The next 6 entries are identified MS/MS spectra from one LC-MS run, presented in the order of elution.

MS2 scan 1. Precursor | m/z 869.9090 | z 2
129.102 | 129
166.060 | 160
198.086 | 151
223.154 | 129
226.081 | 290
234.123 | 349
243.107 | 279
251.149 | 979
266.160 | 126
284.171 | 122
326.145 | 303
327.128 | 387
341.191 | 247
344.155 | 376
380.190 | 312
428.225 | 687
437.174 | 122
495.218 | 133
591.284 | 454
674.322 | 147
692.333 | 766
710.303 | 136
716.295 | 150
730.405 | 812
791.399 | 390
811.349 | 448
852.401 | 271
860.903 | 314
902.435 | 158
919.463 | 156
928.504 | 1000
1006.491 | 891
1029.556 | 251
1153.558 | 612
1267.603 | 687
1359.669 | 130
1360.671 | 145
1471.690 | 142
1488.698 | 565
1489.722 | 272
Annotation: {"y9": 1006.491, "y6": 692.333, "y11": 1267.603, "y4": 428.225, "y10": 1153.558, "y5": 591.284, "y7": 791.399, "b3-17": 327.128, "b3": 344.155, "parent-18^2": 860.903, "b3-18": 326.145, "b2-17": 226.081, "b2": 243.107, "y3": 341.191, "y8-17": 902.435, "y8": 919.463, "b6-17": 716.295, "y6-18": 674.322, "y1-18": 129.102, "y2-18": 266.160, "y2": 284.171}
Candidate sequences:
1. QNTQNFSQVTYSGHK (prob. 0.99)
Modifications: none | Chemical formula: C74H111N23O26 | Observed mass: 1737.803 Da
Likely interfering peptide: LHEDSQTPTPTGSLQK (2+, m/z 869.93): b2 251.149, b3 380.190, b4 495.218, b6 710.303, y7 730.405, b7 811.349, y9 928.504, y10 1029.556, y13 1359.669

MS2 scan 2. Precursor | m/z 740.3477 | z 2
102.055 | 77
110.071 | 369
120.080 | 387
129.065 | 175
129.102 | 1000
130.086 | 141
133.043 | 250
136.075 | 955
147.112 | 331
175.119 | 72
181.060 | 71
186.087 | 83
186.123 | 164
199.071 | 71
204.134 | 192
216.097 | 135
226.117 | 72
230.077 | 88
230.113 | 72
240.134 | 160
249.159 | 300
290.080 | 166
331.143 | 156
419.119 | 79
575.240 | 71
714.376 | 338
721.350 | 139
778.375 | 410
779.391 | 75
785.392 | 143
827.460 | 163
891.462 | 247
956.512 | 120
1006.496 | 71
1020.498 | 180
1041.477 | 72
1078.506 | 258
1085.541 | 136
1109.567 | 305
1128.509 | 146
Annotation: {"y1-18": 129.102, "y7": 778.375, "y7-64": 714.376, "y1": 147.112, "imm C(cam)": 133.043, "y8": 891.462, "y9": 1020.498, "y8-64": 827.460, "b3": 331.143, "y1-17": 130.086, "y6": 721.350, "y10-64": 1085.541, "imm E": 102.055}
Candidate sequences:
1. LGC(+57.02)EELGGM(+15.99)EQLK (prob. 0.99)
Modifications: carbamidomethylation on C3 and oxidation on M9 | Chemical formula: C60H102N16O23S2 | Observed mass: 1478.681 Da

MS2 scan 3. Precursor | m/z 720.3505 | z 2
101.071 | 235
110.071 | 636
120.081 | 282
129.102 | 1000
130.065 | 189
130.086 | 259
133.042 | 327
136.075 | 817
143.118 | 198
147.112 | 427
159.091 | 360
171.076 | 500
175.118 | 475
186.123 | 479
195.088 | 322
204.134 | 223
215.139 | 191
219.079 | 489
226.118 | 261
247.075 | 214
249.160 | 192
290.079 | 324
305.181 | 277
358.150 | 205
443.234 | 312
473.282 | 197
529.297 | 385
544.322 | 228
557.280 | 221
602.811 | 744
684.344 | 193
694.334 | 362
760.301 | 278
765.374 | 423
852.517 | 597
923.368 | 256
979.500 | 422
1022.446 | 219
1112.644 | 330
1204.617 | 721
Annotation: {"y1-18": 129.102, "imm Y": 136.075, "imm H": 110.071, "y2-18": 186.123, "y1": 147.112, "imm C(cam)": 133.042, "b2": 195.088, "b6": 760.301, "y3": 305.181, "y1-17": 130.086, "b7": 923.368, "y2": 204.134, "b8": 1022.446, "b3": 358.150}
Candidate sequences:
1. HGYIC(+57.02)EYVLTGK (prob. 0.99)
Modifications: carbamidomethylation on C5 | Chemical formula: C65H98N16O19S | Observed mass: 1438.686 Da

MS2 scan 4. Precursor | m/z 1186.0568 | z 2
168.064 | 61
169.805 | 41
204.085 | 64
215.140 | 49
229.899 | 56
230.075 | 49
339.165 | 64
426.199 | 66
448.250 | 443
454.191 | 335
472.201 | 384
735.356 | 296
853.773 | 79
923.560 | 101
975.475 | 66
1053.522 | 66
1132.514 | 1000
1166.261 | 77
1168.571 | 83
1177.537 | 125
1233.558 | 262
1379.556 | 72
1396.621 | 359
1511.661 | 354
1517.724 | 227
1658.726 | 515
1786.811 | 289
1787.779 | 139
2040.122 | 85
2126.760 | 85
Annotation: {"y11": 1132.514, "y15": 1658.726, "y4": 448.250, "b4": 472.201, "y13": 1396.621, "y14": 1511.661, "b4-18": 454.191, "y7": 735.356, "y16": 1786.811, "y12": 1233.558, "parent-17^2": 1177.537, "b8": 975.475, "b3-18": 339.165, "internal ND": 230.075, "a2": 215.140}
Candidate sequences:
1. ELNDIKFDYTPGQDTADSVSR (prob. 0.90)
Modifications: none | Chemical formula: C101H155N27O39 | Observed mass: 2370.099 Da

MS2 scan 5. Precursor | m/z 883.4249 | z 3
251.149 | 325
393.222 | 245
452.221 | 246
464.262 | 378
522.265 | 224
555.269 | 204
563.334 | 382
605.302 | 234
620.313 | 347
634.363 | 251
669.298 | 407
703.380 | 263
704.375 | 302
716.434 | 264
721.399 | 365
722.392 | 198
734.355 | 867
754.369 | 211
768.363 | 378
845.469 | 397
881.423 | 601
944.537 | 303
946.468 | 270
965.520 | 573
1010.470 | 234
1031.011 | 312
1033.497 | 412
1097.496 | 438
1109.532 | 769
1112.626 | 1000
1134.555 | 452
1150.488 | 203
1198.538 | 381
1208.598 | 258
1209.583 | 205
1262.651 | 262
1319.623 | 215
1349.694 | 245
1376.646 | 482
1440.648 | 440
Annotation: {"b8": 734.355, "b11": 1109.532, "b9": 881.423, "y14-64": 1376.646, "y10-64": 1134.555, "y14": 1440.648, "y9": 1097.496, "y9-64": 1033.497, "y5": 669.298, "y10": 1198.538, "y6": 768.363, "b7": 620.313, "b2": 251.149, "y8-64": 946.468, "b12": 1208.598, "b5": 452.221, "y3": 393.222, "y8": 1010.470, "y5-64": 605.302, "y4": 522.265, "y13-64": 1319.623, "b11^2": 555.269}
Candidate sequences:
1. LHGGSPANFLDVGGGATSNQVM(+15.99)EAFR (prob. 0.99)
Modifications: oxidation on M22 | Chemical formula: C113H174N34O38S | Observed mass: 2647.253 Da

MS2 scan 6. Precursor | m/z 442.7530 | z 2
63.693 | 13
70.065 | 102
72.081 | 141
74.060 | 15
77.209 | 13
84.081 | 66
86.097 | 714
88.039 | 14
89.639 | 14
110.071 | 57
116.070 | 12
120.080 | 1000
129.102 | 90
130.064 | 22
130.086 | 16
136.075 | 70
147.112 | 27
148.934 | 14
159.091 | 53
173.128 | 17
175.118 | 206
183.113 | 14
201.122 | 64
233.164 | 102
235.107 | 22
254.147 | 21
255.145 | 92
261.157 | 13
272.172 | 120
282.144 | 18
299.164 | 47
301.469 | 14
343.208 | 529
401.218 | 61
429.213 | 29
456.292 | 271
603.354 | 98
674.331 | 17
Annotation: {"imm F": 120.080, "imm L/I": 86.097, "y3": 343.208, "y4": 456.292, "y1": 175.118, "y2": 272.172, "imm P": 70.065, "y2-17": 255.145, "a4": 401.218, "b4": 429.213, "a3": 254.147, "b3": 282.144}
Candidate sequences:
1. (-17.03)-QGLFIAPR (prob. 0.99)
Modifications: cyclisation to pyroglutamate on the N-terminus | Chemical formula: C42H65N11O10 | Observed mass: 883.491 Da

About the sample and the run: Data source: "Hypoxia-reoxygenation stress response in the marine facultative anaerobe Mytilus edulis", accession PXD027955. Biological source: Mytilus edulis. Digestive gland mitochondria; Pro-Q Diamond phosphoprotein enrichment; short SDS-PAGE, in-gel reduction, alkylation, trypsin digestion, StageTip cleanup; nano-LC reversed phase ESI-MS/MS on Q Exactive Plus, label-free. Conditions of this sample: material: digestive gland mitochondria; extract: phosphoprotein enrichment; treatment: hypoxia-reoxygenation (10 min anoxia, 15 min reoxygenation). Proteolysis was carried out with trypsin.